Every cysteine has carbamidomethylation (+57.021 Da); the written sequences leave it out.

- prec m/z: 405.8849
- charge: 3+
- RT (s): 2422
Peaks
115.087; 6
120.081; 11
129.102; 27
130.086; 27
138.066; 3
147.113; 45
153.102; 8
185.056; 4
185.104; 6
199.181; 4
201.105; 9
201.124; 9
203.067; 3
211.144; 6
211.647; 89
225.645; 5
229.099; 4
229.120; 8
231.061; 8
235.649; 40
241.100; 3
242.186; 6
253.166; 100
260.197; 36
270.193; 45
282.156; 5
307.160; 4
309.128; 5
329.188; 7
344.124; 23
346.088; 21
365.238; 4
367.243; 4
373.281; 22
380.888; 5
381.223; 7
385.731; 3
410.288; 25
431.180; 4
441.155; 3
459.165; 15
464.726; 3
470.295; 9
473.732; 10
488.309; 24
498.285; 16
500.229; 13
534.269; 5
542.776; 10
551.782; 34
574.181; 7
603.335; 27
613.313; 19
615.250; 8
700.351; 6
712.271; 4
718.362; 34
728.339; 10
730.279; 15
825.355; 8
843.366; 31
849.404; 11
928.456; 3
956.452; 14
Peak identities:
- y1, 147.113
- y2, 260.197
- y3, 373.281
- y4, 488.309
- y5, 603.335
- y6, 718.362
- y7, 849.404
- y8²⁺, 473.732
- y9²⁺, 551.782
- b2, 270.193
- b3, 367.243
- b4, 498.285
- b5, 613.313
- b5²⁺, 307.160
- b6, 728.339
- b7, 843.366
- b8, 956.452
- y1-H2O, 129.102
- y1-NH3, 130.086
- y2-H2O, 242.186
- y4-H2O, 470.295
- y4-H2O²⁺, 235.649
- y6-H2O, 700.351
- y8-H2O²⁺, 464.726
- y9-H2O²⁺, 542.776
- b2-NH3, 253.166
- b7-H2O, 825.355
- a8, 928.456
- int PM-CO, 201.105
- int DL-CO, 201.124
- int DD-CO, 203.067
- int PM, 229.099
- int DL, 229.120
- int DD, 231.061
- int DDD, 346.088
- int RPMD, 500.229
- int PMDDD, 574.181
Ranking:
- IRPMDDDLLK (0.99)
Mass error: -0.0 ppm | Share of listed intensity explained: 71% | Bonds covered: 9 of 9 | Protein: Mediator of RNA polymerase II transcription subunit 12-like protein (MED12L, Q86YW9) | Taxon: Homo sapiens | Neutral mass: 1214.633 Da | Residues the ladder does not order: none

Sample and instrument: The biological material was derived from Homo sapiens. Proteolytic enzyme: trypsin. MS/MS fragmentation: HCD.